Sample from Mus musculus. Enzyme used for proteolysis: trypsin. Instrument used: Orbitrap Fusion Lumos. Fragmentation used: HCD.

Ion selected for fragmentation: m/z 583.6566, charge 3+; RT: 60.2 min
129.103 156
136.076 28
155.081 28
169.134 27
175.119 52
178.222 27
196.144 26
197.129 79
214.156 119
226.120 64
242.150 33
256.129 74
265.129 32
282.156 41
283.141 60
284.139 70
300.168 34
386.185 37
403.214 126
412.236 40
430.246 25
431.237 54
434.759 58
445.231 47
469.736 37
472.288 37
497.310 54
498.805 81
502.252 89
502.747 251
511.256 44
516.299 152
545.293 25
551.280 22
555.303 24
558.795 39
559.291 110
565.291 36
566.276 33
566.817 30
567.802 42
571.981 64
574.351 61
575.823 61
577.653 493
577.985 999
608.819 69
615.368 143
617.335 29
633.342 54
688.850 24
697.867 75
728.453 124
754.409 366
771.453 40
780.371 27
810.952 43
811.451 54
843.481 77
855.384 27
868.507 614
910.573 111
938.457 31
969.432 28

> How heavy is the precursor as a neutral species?
1747.948 Da, i.e. (m/z − 1.00728) × 3.

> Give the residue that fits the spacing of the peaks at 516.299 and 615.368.
It works out to 99.069, which fits valine (V) (residue mass 99.068).

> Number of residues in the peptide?
Residue count: 14.

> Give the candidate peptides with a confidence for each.
QILEREHDLVLPMR
Conf.: confident

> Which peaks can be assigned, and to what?
175.119 y1; 214.156 a2; 242.150 b2; 386.185 y3-17; 403.214 y3; 445.231 b7-17^2; 502.252 b8-18^2; 502.747 b8-17^2; 511.256 b8^2; 516.299 y4; 558.795 b9-18^2; 559.291 b9-17^2; 567.802 b9^2; 577.653 precursor-18^3; 577.985 precursor-17^3; 608.819 b10-17^2; 615.368 y5; 617.335 b10^2; 633.342 y10^2; 697.867 y11^2; 728.453 y6; 754.409 y12^2; 810.952 y13^2; 811.451 y13^2 iso1; 843.481 y7

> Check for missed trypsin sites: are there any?
The missed-cleavage count is 1, with no cut after R5.